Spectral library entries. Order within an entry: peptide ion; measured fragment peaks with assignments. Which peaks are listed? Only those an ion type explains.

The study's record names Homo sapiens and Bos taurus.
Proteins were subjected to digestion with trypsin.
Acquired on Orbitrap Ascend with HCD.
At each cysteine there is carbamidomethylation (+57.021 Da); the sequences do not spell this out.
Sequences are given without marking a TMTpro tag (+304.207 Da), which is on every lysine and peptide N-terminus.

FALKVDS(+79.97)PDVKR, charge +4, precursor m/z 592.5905
120.0799 3 imm F
175.1173 10 y1
305.2111 7 whole tag
353.7444 23 y3²⁺
452.2780 3 b1
459.7834 49 y5²⁺
494.2931 8 y6-H3PO4²⁺
523.3129 5 b2
534.8466 9 b4²⁺
543.2845 3 y6²⁺
568.0966 89 precursor-H3PO4⁴⁺
568.3468 100 precursor-H3PO4⁴⁺+i
588.0894 5 precursor-H2O⁴⁺
588.3349 3 precursor-NH3⁴⁺
636.3980 3 b3
641.8979 13 b6²⁺
676.4075 24 b7-H3PO4²⁺
Assignment confidence: firm, 99%

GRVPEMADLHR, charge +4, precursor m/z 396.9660
156.5949 19 y2²⁺
158.0920 19 y1-NH3
175.1175 100 y1
259.6705 16 b2²⁺
305.2111 21 whole tag
312.1771 33 y2
422.2469 76 b5²⁺
487.7772 19 b6²⁺
523.2843 18 b7²⁺
540.2842 35 y4
580.8031 54 b8²⁺
Assignment confidence: firm, 99%

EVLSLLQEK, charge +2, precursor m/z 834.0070
434.2563 48 b1
451.3135 100 y1
533.3238 37 b2
580.3586 27 y2
646.4064 32 b3
708.4186 31 y3
821.5098 24 y4
825.0137 21 precursor-H2O²⁺
828.5089 12 b5-H2O
934.5816 14 y5
959.6078 26 b6
1021.6028 42 y6
1134.6835 17 y7
Assignment confidence: firm, 99%

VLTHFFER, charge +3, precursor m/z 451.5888
158.0907 4 y1-NH3
175.1172 45 y1
211.1172 3 internal TH-CO
239.1130 7 internal TH
257.1372 5 internal HF-CO
267.1481 9 internal FF-CO
277.1149 5 internal FE
285.1292 7 internal HF
287.1325 7 y2-NH3
295.1392 4 internal FF
304.1599 6 y2
368.1785 32 y5²⁺
376.2845 15 a1
378.2371 18 b4²⁺
404.2781 63 b1
418.7021 6 y6²⁺
445.5868 7 precursor-H2O³⁺
445.9232 9 precursor-H2O³⁺+i
489.3663 4 a2
517.3614 49 b2
598.2922 100 y4
600.4036 26 b3-H2O
618.4095 60 b3
735.3502 30 y5
836.3911 15 y6
949.4821 20 y7
Assignment confidence: firm, 99%